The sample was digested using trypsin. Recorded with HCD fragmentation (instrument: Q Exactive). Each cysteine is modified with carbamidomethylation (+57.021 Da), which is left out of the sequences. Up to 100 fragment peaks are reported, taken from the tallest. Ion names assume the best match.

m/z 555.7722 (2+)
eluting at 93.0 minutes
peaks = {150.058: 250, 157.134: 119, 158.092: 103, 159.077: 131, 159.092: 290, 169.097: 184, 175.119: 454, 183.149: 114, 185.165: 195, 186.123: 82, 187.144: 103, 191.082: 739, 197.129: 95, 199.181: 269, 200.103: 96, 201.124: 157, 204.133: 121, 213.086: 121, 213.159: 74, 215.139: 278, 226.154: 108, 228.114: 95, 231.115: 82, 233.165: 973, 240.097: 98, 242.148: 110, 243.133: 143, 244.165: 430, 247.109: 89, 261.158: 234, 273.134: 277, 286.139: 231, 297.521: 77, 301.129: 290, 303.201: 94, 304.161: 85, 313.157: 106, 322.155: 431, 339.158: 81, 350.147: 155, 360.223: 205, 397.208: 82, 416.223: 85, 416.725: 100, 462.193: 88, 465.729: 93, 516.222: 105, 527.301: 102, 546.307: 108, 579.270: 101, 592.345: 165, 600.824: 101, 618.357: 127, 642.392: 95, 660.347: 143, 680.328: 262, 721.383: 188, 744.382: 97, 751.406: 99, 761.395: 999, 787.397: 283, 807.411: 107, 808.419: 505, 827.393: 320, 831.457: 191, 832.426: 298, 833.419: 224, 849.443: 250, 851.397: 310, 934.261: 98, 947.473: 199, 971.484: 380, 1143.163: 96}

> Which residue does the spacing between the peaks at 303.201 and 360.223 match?
Gap of 57.022 observed, consistent with residue mass 57.021 for glycine (G).

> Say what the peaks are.
ion	m/z
y3 +GVK	303.201
y4 +G	360.223
y5 +W	546.307
y6 +N	660.347
y7 +T	761.395
y8 +W	947.473
b2 +YW	350.147
y7-NH3	744.382
y8-NH3^2+	465.729
a2	322.155
imm. W	159.092

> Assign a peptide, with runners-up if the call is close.
YWTNWGGVK
Estimated confidence: very strong

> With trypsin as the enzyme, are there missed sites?
Count: 0.

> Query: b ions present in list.
b2.